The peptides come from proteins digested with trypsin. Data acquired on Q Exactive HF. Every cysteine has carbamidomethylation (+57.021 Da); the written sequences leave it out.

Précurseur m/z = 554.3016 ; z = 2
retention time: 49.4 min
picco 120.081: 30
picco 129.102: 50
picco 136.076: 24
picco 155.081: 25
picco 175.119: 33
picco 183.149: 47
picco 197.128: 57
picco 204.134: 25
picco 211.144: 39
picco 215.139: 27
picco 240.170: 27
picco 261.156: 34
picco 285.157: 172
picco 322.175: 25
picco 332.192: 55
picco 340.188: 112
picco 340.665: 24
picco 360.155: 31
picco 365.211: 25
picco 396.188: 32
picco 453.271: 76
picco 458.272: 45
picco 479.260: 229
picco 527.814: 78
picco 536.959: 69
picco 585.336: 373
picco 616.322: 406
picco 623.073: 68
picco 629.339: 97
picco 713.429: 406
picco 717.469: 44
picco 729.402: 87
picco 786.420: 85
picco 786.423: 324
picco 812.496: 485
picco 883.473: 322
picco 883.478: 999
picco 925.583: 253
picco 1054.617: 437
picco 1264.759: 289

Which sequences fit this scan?
[Gln->pyro-Glu]-QLPGLHFAGGK
Confidence in the match: confident

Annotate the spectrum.
120.081 → imm. F
129.102 → y1-H2O
197.128 → a2
204.134 → y2
261.156 → y3
322.175 → b3
332.192 → y4
479.260 → y5
616.322 → y6
629.339 → b6
729.402 → y7
786.423 → y8
883.478 → y9

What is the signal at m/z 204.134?
Peak at m/z 204.134, assigned y2: the last 2 residues (GK), charge 1+.

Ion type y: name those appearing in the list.
y2, y3, y4, y5, y6, y7, y8 and y9.